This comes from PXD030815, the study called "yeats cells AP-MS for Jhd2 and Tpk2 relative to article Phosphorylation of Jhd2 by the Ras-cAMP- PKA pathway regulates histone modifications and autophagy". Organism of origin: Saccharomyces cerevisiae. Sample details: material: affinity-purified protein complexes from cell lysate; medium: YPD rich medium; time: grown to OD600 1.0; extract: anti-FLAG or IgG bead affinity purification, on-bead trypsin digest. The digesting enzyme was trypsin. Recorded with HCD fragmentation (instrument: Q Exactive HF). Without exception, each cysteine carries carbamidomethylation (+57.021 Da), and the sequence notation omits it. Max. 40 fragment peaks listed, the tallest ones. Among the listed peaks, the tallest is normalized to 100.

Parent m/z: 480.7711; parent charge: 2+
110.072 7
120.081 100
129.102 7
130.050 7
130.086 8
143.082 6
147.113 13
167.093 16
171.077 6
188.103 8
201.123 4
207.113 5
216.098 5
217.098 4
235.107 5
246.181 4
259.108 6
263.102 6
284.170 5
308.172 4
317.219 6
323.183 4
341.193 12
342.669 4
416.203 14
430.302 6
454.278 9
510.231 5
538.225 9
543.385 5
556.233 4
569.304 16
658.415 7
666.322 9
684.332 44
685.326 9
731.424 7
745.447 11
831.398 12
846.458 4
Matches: {"NTSDILAVK": 0.99}
Modified residues: none
Formula: C41H73N11O15
Calculated mass: 959.5288 Da
Mass error: -1.2 ppm
Matched intensity: 19%
Bond coverage: 7 of 8
Protein's organism: Saccharomyces cerevisiae
Observed mass: 959.528 Da
Termini: one end was not made by the enzyme
Stretches of unproven order: N1-T2
Labelled peaks: 147.113: y1, 745.447: y7, 130.086: y1-NH3, 188.103: a2, 129.102: y1-H2O, 658.415: y6, 317.219: y3, 430.302: y4, 543.385: y5, 216.098: b2, 246.181: y2